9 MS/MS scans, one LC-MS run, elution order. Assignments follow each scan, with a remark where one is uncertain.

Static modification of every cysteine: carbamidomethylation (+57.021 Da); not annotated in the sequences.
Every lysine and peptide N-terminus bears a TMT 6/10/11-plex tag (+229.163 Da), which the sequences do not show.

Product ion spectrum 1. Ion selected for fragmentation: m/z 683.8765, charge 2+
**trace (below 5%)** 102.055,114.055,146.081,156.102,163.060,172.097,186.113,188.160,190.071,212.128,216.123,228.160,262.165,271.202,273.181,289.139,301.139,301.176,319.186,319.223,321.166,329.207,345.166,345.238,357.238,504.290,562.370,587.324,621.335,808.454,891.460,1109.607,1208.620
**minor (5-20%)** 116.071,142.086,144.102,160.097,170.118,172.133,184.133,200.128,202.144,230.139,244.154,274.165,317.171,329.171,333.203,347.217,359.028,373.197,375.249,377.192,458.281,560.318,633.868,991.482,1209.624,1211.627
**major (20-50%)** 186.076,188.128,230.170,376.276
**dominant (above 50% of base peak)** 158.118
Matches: no peptide assigned

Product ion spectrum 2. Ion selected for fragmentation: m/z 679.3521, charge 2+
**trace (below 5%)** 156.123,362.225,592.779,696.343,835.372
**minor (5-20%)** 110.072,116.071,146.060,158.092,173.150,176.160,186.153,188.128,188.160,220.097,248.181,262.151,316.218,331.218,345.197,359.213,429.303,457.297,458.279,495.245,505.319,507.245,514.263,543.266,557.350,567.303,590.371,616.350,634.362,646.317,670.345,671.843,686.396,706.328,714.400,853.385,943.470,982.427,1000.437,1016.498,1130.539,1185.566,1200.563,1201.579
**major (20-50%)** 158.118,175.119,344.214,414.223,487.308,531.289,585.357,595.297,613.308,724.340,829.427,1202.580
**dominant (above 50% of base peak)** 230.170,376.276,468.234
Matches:
1. EVVEEEK, carrying a calcium ion in place of two protons (+37.947 Da) at an undetermined site 0.90
Protein's organism: Mus musculus
Assignments:
376.276  y1
505.319  y2
634.362  y3
359.213  b1
458.279  b2
557.350  b3
724.340  b4
853.385  b5
982.427  b6
487.308  y2-18
616.350  y3-18
706.328  b4-18
835.372  b5-18
331.218  a1
696.343  a4
670.345  prec-18^2
230.170  whole tag

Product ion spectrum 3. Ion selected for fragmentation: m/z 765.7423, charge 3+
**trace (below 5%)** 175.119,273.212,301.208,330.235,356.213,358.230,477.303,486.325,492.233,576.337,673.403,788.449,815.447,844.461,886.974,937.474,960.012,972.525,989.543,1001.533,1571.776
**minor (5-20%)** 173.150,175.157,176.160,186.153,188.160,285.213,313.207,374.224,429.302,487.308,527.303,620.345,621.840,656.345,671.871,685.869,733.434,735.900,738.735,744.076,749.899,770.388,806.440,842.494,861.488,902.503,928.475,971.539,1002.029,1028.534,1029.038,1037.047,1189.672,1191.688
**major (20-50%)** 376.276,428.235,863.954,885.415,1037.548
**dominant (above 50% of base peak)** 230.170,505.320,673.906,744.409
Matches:
1. M[Oxidation]DVENDKQQLDEK 0.99
Error: +0.8 ppm
Bond coverage: 10 of 12
Protein's organism: Mus musculus
Assignments:
376.276  y1
505.320  y2
620.345  y3
733.434  y4
861.488  y5
989.543  y6
673.906  y7^2
788.449  y9^2
902.503  y11^2
960.012  y12^2
492.233  b2
487.308  y2-18
844.461  y5-17
971.539  y6-18
972.525  y6-17
428.235  b2-64
527.303  b3-64
656.345  b4-64
770.388  b5-64
885.415  b6-64
744.409  prec-64^3
230.170  whole tag

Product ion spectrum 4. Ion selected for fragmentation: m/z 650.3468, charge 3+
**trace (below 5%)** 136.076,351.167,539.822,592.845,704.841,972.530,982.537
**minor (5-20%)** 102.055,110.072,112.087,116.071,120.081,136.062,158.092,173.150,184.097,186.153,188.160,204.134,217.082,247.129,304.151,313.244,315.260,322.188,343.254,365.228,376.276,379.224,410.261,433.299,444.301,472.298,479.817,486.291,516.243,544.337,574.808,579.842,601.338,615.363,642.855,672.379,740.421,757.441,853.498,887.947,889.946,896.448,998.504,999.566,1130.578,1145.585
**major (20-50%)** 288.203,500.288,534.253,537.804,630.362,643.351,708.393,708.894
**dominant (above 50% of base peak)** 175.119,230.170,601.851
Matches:
1. LEEAEKAADE[Methyl]SER 0.45
2. LEEAEKAADESE[Methyl]R 0.45
Assignments, assuming the first:
175.119  y1
534.253  y4
574.808  y8^2
343.254  b1
472.298  b2
601.338  b3
672.379  b4
579.842  b6^2
615.363  b7^2
708.393  b9^2
158.092  y1-17
516.243  y4-18
315.260  a1
444.301  a2
102.055  imm(E)
112.087  imm(R-17)
230.170  whole tag
708.894  b9^2 isotope

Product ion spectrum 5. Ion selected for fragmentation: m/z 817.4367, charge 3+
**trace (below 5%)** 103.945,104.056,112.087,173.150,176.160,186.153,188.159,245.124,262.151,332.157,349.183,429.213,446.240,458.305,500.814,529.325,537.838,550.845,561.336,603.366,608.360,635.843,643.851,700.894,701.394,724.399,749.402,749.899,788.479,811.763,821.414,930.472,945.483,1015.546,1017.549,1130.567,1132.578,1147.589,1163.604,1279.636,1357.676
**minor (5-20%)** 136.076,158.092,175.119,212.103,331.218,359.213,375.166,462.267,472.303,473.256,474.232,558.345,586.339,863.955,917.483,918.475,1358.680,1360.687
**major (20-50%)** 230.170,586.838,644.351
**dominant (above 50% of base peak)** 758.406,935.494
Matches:
1. ENLKGGDDLDPNYVLSSR 0.99
Error: +1.1 ppm
Bond coverage: 16 of 17
Protein's organism: Mus musculus
Assignments:
175.119  y1
262.151  y2
349.183  y3
462.267  y4
561.336  y5
724.399  y6
935.494  y8
1163.604  y10
359.213  b1
473.256  b2
586.339  b3
472.303  b4^2
500.814  b5^2
529.325  b6^2
586.838  b7^2
644.351  b8^2
700.894  b9^2
758.406  b10^2
863.955  b12^2
945.483  b13^2
158.092  y1-17
245.124  y2-17
332.157  y3-17
821.414  y7-17
917.483  y8-18
918.475  y8-17
635.843  b8-17^2
749.402  b10-18^2
749.899  b10-17^2
331.218  a1
558.345  a3
811.763  prec-17^3
212.103  int PN
375.166  int PNY
474.232  int PNYV
112.087  imm(R-17)
136.076  imm(Y)
230.170  whole tag
701.394  b9^2 isotope

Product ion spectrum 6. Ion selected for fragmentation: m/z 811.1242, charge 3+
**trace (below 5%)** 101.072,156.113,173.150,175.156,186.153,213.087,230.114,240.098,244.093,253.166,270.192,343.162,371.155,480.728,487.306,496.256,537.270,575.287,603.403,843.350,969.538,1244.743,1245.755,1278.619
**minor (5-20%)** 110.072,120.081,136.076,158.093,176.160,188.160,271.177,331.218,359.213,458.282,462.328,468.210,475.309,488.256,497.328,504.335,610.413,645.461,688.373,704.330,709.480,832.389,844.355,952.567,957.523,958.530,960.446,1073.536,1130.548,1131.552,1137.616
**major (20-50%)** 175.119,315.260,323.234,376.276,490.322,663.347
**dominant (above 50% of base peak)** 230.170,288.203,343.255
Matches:
1. EESEQQLILELEDLRK isolated at M+1 0.99
Bond coverage: 10 of 15
Protein's organism: Mus musculus
Assignments:
376.276  y1
645.461  y3
323.234  y3^2
1244.743  y8
359.213  b1
488.256  b2
575.287  b3
704.330  b4
832.389  b5
960.446  b6
1073.536  b7
331.218  a1
101.072  imm(Q)
230.170  whole tag
1245.755  y8 isotope

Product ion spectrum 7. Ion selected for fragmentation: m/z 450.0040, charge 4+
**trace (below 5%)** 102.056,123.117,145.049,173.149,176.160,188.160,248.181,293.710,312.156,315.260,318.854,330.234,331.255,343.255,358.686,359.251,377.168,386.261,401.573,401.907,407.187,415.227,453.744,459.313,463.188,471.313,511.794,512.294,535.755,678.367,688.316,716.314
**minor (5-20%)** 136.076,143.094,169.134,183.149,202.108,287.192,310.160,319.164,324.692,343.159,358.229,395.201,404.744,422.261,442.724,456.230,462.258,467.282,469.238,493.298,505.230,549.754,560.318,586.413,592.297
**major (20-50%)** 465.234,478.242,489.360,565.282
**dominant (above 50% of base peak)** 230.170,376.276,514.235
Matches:
1. GYDLPVDAIPIK with a calcium ion in place of two protons (+37.947 Da) (unlocalised) 0.90
Protein's organism: Mus musculus
Assignments:
376.276  y1
489.360  y2
586.413  y3
293.710  y3^2
462.258  y6^2
511.794  y7^2
560.318  y8^2
287.192  b1
565.282  b3
678.367  b4
359.251  y1-17
453.744  y6-17^2
422.261  a2
463.188  int LPVD[Cation:Ca]
136.076  imm(Y)
230.170  whole tag
512.294  y7^2 isotope

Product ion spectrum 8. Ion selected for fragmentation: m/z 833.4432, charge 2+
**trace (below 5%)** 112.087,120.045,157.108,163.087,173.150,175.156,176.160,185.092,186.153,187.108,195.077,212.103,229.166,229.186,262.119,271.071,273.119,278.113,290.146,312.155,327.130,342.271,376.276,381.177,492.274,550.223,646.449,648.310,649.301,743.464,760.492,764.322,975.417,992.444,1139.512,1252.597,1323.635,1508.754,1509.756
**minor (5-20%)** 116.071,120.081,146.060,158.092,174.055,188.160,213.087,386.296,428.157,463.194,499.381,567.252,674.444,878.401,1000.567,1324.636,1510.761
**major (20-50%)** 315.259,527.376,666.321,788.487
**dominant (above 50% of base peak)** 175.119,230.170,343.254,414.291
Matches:
1. LALFNPDVSW[Trp->Kynurenin]DR 0.90
Error: -0.4 ppm
Bond coverage: 9 of 11
Protein's organism: Mus musculus
Assignments:
175.119  y1
290.146  y2
567.252  y4
666.321  y5
878.401  y7
992.444  y8
1139.512  y9
1252.597  y10
1323.635  y11
343.254  b1
414.291  b2
527.376  b3
674.444  b4
788.487  b5
1000.567  b7
157.108  y1-18
158.092  y1-17
273.119  y2-17
463.194  y3-17
550.223  y4-17
648.310  y5-18
649.301  y5-17
764.322  y6-17
975.417  y8-17
315.259  a1
386.296  a2
499.381  a3
646.449  a4
760.492  a5
185.092  int PD-28
187.108  int VS
212.103  int NP
213.087  int PD
262.119  int FN
278.113  int SW[Trp->Kynurenin]
312.155  int PDV
327.130  int NPD
112.087  imm(R-17)
120.081  imm(F)
230.170  whole tag
1324.636  y11 isotope

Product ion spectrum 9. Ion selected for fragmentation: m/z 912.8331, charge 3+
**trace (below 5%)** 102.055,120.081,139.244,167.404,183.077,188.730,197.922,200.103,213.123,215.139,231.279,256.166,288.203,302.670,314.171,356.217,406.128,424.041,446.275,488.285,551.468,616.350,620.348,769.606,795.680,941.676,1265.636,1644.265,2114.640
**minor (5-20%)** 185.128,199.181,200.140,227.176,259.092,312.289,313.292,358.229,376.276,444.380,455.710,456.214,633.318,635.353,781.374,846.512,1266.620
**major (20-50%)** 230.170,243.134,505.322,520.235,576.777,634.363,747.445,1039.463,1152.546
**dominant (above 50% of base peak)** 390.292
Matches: no peptide assigned

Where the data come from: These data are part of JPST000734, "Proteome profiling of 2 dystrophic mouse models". This sample is of Mus musculus origin. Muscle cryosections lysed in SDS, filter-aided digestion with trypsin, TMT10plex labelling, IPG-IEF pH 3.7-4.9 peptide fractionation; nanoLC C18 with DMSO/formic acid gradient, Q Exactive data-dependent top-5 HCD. Conditions of this sample: strain: C57BL/6 background; material: tibialis anterior muscle; health: mixed: healthy and Duchenne muscular dystrophy models; time: 16 weeks of age; multiplexed genotypes: wild type, mdx, mdx52 (3 mice each); fraction: IEF fraction 26. Protease used: trypsin. MS/MS on Q Exactive, fragmentation by HCD.